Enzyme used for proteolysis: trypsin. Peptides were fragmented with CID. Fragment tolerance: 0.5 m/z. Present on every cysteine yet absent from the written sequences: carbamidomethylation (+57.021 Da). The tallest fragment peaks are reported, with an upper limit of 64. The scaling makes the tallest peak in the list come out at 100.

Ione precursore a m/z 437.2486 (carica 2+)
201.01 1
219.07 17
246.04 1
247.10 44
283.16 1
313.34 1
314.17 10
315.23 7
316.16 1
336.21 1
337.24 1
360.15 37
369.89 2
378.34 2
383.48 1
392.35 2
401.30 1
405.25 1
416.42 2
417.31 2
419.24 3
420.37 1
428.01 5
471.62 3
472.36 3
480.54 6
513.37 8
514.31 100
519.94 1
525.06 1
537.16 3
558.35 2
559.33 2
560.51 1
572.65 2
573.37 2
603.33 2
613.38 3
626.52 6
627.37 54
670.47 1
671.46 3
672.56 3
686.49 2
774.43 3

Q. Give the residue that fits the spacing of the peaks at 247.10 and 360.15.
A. That is a gap of 113.05, so it matches leucine or isoleucine (L/I) (residue mass 113.08).

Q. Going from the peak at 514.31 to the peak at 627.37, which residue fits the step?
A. Here the gap is 113.06, a match for leucine or isoleucine (L/I) with its residue mass of 113.08.

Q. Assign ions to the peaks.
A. y4 = 514.31 | y5 = 627.37 | y5²⁺ = 314.17 | y6 = 774.43 | b2 = 247.10 | b3 = 360.15 | b6-H2O = 671.46 | a2 = 219.07

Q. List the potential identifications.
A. VFIPTMR(+10.01)
Confidence: almost certain, 99%

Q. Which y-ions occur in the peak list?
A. y4, y5 and y6.

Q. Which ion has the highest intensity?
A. m/z 514.31 is labelled y4, which refers to the last 4 residues (PTMR), charge 1+.

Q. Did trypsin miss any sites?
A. There are none.